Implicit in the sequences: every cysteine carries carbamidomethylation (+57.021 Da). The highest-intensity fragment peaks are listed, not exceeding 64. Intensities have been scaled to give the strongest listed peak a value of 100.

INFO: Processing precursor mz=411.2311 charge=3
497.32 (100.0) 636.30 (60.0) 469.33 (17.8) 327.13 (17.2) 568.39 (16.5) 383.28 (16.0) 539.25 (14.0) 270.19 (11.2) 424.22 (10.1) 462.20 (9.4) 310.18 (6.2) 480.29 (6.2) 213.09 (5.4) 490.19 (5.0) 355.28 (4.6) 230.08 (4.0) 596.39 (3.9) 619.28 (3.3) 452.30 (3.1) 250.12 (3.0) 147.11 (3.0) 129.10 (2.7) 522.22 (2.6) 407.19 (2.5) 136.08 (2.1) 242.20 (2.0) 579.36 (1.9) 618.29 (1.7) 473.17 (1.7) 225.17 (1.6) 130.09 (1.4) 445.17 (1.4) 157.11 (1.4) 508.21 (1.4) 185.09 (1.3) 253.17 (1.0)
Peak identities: 147.11 [y(1)]; 310.18 [y(2)]; 424.22 [y(3)]; 539.25 [y(4)]; 636.30 [y(5)]; 270.19 [b(2)]; 383.28 [b(3)]; 497.32 [b(4)]; 596.39 [b(5)]; 129.10 [y(1)-H2O]; 130.09 [y(1)-NH3]; 407.19 [y(3)-NH3]; 522.22 [y(4)-NH3]; 618.29 [y(5)-H2O]; 619.28 [y(5)-NH3]; 253.17 [b(2)-NH3]; 480.29 [b(4)-NH3]; 579.36 [b(5)-NH3]; 242.20 [a(2)]; 355.28 [a(3)]; 469.33 [a(4)]; 568.39 [a(5)]; 185.09 [internal PD-CO]; 213.09 [internal PD]; 230.08 [internal DN]; 327.13 [internal PDN]; 490.19 [internal PDNY]; 136.08 [Imm-Y]
Assignment: RLLNVPDNYK, probability 0.99
Theoretical neutral mass: 1230.6721 Da
Intensity explained: 93%
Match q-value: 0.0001
Observed mass: 1230.671 Da
Residues the ladder does not order: R1-L2

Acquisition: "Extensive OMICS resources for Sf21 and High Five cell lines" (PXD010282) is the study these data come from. Organisms in this study: Spodoptera frugiperda and Trichoplusia ni. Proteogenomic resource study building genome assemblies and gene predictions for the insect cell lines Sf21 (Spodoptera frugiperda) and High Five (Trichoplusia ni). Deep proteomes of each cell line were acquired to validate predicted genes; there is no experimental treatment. Proteolysis was carried out with trypsin. Fragment peaks have been charge-reduced to 1+ wherever their charge could be determined.